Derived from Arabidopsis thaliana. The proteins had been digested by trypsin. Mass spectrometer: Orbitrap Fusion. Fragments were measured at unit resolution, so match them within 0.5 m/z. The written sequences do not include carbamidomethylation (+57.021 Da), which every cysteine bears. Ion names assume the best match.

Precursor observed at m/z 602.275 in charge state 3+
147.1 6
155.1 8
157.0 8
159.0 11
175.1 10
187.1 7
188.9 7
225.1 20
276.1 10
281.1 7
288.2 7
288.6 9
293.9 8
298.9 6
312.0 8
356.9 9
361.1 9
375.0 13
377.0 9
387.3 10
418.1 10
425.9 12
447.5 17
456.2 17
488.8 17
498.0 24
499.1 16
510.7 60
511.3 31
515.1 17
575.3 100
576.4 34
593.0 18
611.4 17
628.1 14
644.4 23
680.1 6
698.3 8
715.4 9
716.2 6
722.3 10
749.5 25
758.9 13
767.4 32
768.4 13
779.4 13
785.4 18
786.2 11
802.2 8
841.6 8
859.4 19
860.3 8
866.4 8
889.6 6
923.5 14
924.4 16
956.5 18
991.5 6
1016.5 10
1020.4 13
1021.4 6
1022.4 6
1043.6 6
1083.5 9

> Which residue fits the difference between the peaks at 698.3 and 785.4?
The spacing of 87.1 matches serine (S), whose residue mass is 87.0.

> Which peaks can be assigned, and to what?
175.1 → y1+
276.1 → y2+
575.3 → y5+
288.2 → y5++
722.3 → y6+
779.4 → y7+
866.4 → y8+
923.5 → y9+
1020.4 → y10+
510.7 → y10++
859.4 → y17++
225.1 → b2+
611.4 → b6+
698.3 → b7+
785.4 → b8+
1083.5 → b12+
767.4 → b8-H2O+
157.0 → y1-H2O+ or b3++
576.4 → y5+ 13C
768.4 → b8-H2O+ 13C
786.2 → b8+ 13C
1021.4 → y10+ 13C

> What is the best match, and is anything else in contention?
{"SHSGELSSPGSGM[Oxidation]PTTTR": "confident"}

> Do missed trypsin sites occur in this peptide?
Missed sites: 0.

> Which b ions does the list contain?
b2, b6, b7, b8 and b12.

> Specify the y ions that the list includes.
y1, y2, y5, y6, y7, y8, y9, y10 and y17.